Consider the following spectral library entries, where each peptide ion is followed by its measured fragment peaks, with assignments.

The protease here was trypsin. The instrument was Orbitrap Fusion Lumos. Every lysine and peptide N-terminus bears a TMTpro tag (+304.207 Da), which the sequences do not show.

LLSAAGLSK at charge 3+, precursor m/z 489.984
- 143.118 (0.068) (internal-GL-CO)
- 171.113 (0.026) (internal-GL)
- 226.815 (0.039)
- 226.831 (0.022)
- 230.170 (0.038)
- 232.177 (0.019)
- 258.145 (0.018) (internal-GLS)
- 269.680 (0.041) (y2 2+)
- 300.706 (0.115)
- 305.214 (0.066) (cleaved tag)
- 336.224 (0.167)
- 345.229 (0.047)
- 380.747 (0.035)
- 388.288 (0.030)
- 390.303 (0.061) (a1)
- 418.299 (0.259) (b1)
- 419.995 (0.034)
- 451.320 (0.384) (y1)
- 520.340 (0.036) (y2-H2O)
- 531.383 (0.194) (b2)
- 537.348 (0.036)
- 538.352 (1.000) (y2)
- 548.336 (0.025)
- 590.420 (0.026) (a3)
- 600.404 (0.327) (b3-H2O)
- 617.413 (0.020)
- 618.414 (0.364) (b3)
- 651.437 (0.065) (y3)
- 661.457 (0.053) (a4)
- 671.442 (0.110) (b4-H2O)
- 689.451 (0.484) (b4)
- 708.457 (0.146) (y4)
- 709.324 (0.018)
- 732.493 (0.019) (a5)
- 760.488 (0.186) (b5)
- 779.494 (0.018) (y5)
- 816.509 (0.021)
- 817.510 (0.547) (b6)
- 819.466 (0.021)
- 823.488 (0.049)
Probability correct: 99%

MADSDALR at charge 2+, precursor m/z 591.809
- 175.119 (0.264) (y1)
- 226.827 (0.097)
- 230.170 (0.102)
- 271.177 (0.053) (y2-NH3)
- 305.215 (0.081) (cleaved tag)
- 323.225 (0.188)
- 345.225 (0.202)
- 359.240 (0.515) (y3)
- 388.289 (0.032)
- 391.250 (0.039)
- 393.255 (0.057)
- 436.255 (0.097) (b1)
- 451.320 (0.069)
- 468.277 (0.067)
- 507.293 (0.045) (b2)
- 544.318 (0.065)
- 544.820 (0.069)
- 548.373 (0.330)
- 561.299 (0.450) (y5)
- 562.313 (0.065)
- 618.322 (0.045)
- 622.319 (0.175) (b3)
- 685.432 (0.078)
- 747.362 (0.075) (y7)
- 808.468 (0.052)
- 808.970 (0.101)
- 809.473 (0.142)
- 824.378 (0.300) (b5)
- 838.394 (0.123)
- 895.415 (0.170) (b6)
- 932.508 (0.059)
- 935.424 (0.035)
- 953.449 (0.086)
- 1004.450 (0.075)
- 1008.476 (0.066)
- 1010.470 (0.140)
- 1021.475 (0.414)
- 1023.475 (0.331)
- 1025.486 (0.387)
- 1027.493 (1.000)
Probability correct: 99%

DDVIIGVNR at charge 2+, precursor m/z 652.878
- 175.119 (0.118) (y1)
- 226.822 (0.106)
- 230.170 (0.049)
- 255.109 (0.030)
- 272.135 (0.090) (y2-NH3)
- 289.161 (0.031) (y2)
- 411.198 (0.020)
- 420.241 (0.080) (b1)
- 428.225 (0.046) (y4-NH3)
- 430.756 (0.021)
- 445.250 (0.070) (y4)
- 535.268 (0.174) (b2)
- 541.310 (0.029) (y5-NH3)
- 558.335 (0.057) (y5)
- 588.284 (0.021)
- 606.341 (0.026) (a3)
- 634.336 (0.196) (b3)
- 643.870 (0.050) (parent-H2O 2+)
- 644.365 (0.067) (parent-NH3 2+)
- 671.420 (0.061) (y6)
- 705.385 (0.019)
- 719.425 (0.025) (a4)
- 747.420 (0.244) (b4)
- 753.459 (0.021) (y7-NH3)
- 770.486 (0.423) (y7)
- 860.504 (0.082) (b5)
- 868.487 (0.029) (y8-NH3)
- 885.512 (0.330) (y8)
- 917.525 (0.122) (b6)
- 1000.540 (0.029)
- 1016.593 (0.031) (b7)
- 1072.574 (0.029)
- 1075.583 (0.063)
- 1126.583 (0.066)
- 1127.586 (0.072)
- 1132.603 (0.164)
- 1143.610 (0.349)
- 1145.610 (0.507)
- 1147.623 (0.254)
- 1149.628 (1.000)
Probability correct: 99%